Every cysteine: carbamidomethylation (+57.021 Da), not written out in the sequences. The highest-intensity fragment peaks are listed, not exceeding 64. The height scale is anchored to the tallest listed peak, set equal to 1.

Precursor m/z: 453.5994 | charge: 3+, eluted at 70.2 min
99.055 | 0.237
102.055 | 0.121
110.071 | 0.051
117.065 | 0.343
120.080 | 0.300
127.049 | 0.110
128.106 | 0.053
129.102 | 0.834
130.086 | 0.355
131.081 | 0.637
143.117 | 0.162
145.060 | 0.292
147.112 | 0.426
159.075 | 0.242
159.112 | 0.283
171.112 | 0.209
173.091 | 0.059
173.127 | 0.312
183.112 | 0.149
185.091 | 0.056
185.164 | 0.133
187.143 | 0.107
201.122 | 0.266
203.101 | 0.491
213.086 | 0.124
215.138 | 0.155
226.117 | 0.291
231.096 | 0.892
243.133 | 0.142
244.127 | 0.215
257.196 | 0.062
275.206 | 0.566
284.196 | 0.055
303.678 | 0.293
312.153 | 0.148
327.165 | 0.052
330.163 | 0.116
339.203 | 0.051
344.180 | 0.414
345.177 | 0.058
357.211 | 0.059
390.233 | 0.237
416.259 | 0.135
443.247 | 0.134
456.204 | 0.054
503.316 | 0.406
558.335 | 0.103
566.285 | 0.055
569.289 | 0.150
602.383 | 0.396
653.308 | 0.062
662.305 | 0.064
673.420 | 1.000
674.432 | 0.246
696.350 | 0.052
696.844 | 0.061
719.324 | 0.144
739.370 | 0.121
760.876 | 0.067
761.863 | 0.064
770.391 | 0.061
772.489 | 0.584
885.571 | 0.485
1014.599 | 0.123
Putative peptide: GSVTELVAVLDKK
Match confidence: 99%
Modified residues: none | Matched intensity: 74% | Bond coverage: 11 of 12 | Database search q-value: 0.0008 | Precursor neutral mass: 1357.776 Da | Cleavage: one end was not made by the enzyme | Order not fixed by the main ion series: G1-S2
Assignments: imm. E 102.06, a2 117.07, b2-H2O 127.05, y1-H2O 129.10, y1-NH3 130.09, int VA-CO 143.12, b2 145.06, y1 147.11, int VA 171.11, int VT-CO 173.13, int VT-H2O 183.11, int VT 201.12, int TE-CO 203.10, int TE-H2O 213.09, int EL-CO 215.14, b3-H2O 226.12, int TE 231.10, int EL 243.13, b3 244.13, y2-H2O 257.20, y2 275.21, int LVA 284.20, int VTE-H2O 312.15, b4-H2O 327.17, int VTE 330.16, int TEL 344.18, b4 345.18, int LDK 357.21, y3 390.23, int VTEL 443.25, b5-H2O 456.20, y4 503.32, y10²⁺ 558.34, b6-H2O 569.29, y5 602.38, y6 673.42, y7 772.49, y8 885.57

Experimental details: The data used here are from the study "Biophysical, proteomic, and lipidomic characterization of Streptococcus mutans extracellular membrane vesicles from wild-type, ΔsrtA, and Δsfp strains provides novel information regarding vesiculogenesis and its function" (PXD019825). The biological source of the sample is Streptococcus mutans serotype C. The proteins had been digested by trypsin. Measured on Q Exactive HF.